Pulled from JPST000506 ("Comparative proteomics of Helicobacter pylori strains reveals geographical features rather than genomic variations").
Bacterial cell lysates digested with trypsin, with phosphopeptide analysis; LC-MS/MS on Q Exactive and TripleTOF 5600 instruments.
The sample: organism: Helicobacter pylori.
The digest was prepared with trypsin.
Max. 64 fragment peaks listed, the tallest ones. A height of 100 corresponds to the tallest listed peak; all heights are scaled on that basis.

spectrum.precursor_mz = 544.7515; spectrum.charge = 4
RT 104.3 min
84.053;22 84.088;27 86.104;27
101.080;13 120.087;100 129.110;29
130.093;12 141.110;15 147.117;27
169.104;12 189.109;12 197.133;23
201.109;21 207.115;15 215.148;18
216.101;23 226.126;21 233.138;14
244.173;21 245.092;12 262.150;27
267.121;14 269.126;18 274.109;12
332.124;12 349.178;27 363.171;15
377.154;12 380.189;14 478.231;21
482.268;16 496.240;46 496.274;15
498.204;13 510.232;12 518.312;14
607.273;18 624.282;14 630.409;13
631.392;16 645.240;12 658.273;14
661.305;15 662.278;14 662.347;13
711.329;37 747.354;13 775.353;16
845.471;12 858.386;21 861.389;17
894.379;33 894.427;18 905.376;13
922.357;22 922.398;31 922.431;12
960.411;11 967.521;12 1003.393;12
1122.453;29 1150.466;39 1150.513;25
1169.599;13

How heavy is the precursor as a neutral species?
2174.977 Da. Working: subtract the proton mass 1.00728 from the m/z, then multiply by 4.

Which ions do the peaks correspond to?
y4 = 496.24, y6 = 711.33, b7 = 922.40, y3 = 349.18, y1 = 147.12, y2 = 262.15, b9 = 1150.51, y4-H2O = 478.23, y7 = 858.39, y5-NH3 = 607.27, internal-FSQ = 363.17, y5 = 624.28, b6++ = 380.19, b5 = 662.28, b7-NH3 = 905.38, b2-NH3 = 245.09, b3 = 377.15, b8++ = 510.23, b5-NH3 = 645.24

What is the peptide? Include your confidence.
  FNDERPYPMPAFSQFSDK - 99%

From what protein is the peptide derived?
Cytochrome C (C2R92_02055, A0A2T6SW02, Helicobacter pylori), residues 124 to 141 (shared; other genes: 11).